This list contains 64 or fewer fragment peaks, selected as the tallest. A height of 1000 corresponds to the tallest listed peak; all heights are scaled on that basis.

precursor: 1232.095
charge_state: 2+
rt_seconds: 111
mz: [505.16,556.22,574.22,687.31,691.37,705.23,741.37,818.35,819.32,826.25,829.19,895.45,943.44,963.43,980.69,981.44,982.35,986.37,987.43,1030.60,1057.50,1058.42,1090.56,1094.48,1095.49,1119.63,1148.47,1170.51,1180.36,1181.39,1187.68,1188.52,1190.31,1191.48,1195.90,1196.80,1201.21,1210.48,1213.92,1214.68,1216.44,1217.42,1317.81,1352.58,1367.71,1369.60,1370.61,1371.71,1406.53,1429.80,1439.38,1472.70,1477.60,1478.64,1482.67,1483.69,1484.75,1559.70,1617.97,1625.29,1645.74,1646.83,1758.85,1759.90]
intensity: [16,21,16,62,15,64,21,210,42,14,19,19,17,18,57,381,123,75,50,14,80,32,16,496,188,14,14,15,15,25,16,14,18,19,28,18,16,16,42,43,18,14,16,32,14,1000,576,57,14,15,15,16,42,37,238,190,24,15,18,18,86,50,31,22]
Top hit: (-17.03)-QEYTSLLYIPSQAPWDLWNR
Confidence in the match: 0.90
PTMs: cyclisation to pyroglutamate on the N-terminus | Elemental formula: C116H163N27O33 | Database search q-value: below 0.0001 | Order not shown by the fragments: Q1-L6, S11-Q12, P14-R20
Peak identities:
687.31,b6-H2O
705.23,b6
818.35,b7
819.32,b7 isotope
981.44,b8
982.35,b8 isotope
986.37,y7
987.43,y7 isotope
1057.50,y8
1058.42,y8 isotope
1094.48,b9
1095.49,b9 isotope
1191.48,b10
1352.58,y11-NH3
1369.60,y11
1370.61,y11 isotope
1477.60,b13
1478.64,b13 isotope
1482.67,y12
1483.69,y12 isotope
1645.74,y13
1646.83,y13 isotope
1758.85,y14
1759.90,y14 isotope

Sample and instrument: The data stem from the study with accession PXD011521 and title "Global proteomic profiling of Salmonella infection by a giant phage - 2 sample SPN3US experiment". Proteins were cut into peptides with trypsin. Acquired on LTQ Orbitrap Velos. Expect fragment mass errors of up to 0.5 m/z.